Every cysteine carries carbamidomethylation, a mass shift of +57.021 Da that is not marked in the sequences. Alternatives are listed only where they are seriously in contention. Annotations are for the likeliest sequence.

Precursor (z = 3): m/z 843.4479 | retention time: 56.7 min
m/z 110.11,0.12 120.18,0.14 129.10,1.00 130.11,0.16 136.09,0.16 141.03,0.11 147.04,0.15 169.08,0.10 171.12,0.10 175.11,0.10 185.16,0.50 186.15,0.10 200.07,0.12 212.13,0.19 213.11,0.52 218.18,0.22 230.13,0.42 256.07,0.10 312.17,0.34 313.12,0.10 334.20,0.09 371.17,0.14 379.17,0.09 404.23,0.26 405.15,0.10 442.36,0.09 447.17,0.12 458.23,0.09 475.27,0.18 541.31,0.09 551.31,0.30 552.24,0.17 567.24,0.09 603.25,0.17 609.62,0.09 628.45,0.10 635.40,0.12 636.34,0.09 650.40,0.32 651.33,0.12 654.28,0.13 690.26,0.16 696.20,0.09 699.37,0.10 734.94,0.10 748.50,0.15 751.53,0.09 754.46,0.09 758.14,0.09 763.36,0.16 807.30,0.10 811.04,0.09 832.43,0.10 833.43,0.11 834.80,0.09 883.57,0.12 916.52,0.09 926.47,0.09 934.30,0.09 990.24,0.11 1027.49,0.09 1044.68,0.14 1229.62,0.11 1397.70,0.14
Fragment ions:
m/z 147.04: y1
m/z 218.18: y2
m/z 404.23: y4
m/z 551.31: y5
m/z 650.40: y6
m/z 763.36: y7
m/z 926.47: y8
m/z 1027.49: y9
m/z 1229.62: y11
m/z 1397.70: y13
m/z 699.37: y13 2+
m/z 213.11: b2
m/z 442.36: b4
m/z 916.52: b8
m/z 1044.68: b9
m/z 751.53: b14 2+
m/z 883.57: b16 2+
m/z 129.10: y1-H2O
m/z 185.16: a2
m/z 120.18: imm F
m/z 136.09: imm Y
m/z 405.15: y4 iso1
m/z 651.33: y6 iso1
Proposed sequence: VITKPDVYKSPASDTYIVFGEAK (prob. 99%)
Chemical formula: C117H182N26O36 | Calculated monoisotopic mass: 2527.3210 Da | Precursor mass error: +0.3 ppm | Intensity explained: 49% | Cleavages seen: 14 of 22 | Protein: Nascent polypeptide-associated complex subunit alpha (Naca, Q60817) | Residues: 105-127 | Neutral mass: 2527.322 Da | Peptide ends: one end was not made by the enzyme | Order not shown by the fragments: V1-I2, T3-K4, P5-Y8, P11-A12, S13-D14, G20-E21

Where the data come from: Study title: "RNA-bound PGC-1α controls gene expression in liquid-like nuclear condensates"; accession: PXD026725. In terms of species, the sample is from Mus musculus. Protein digestion was performed with trypsin. Expect fragment mass errors of up to 0.5 m/z.